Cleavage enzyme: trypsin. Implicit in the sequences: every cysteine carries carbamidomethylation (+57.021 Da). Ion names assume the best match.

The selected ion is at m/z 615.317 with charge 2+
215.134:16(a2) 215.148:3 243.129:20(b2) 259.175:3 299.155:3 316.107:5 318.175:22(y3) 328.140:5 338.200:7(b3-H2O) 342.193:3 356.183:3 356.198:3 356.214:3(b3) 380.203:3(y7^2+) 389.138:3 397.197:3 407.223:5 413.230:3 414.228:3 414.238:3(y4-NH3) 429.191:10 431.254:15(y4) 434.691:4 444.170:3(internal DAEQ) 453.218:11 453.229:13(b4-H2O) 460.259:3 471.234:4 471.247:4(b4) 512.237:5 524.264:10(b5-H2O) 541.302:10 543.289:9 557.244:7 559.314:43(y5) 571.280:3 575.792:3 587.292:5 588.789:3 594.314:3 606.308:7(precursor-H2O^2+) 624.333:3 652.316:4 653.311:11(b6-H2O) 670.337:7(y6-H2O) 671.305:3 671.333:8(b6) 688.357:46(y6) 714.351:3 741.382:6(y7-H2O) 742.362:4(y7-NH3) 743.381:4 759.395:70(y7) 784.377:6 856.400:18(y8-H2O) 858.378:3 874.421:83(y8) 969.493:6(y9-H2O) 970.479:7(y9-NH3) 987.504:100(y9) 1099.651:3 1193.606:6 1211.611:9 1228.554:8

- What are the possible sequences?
  EILDAEQLNGK
Conf.: near certain

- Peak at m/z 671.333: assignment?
  The signal at m/z 671.333 is annotated b6: the first 6 residues (EILDAE), charge 1+.

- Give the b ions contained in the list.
  b2, b3, b4 and b6.

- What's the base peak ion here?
  The peak at m/z 987.504 is y9: the last 9 residues (LDAEQLNGK), charge 1+.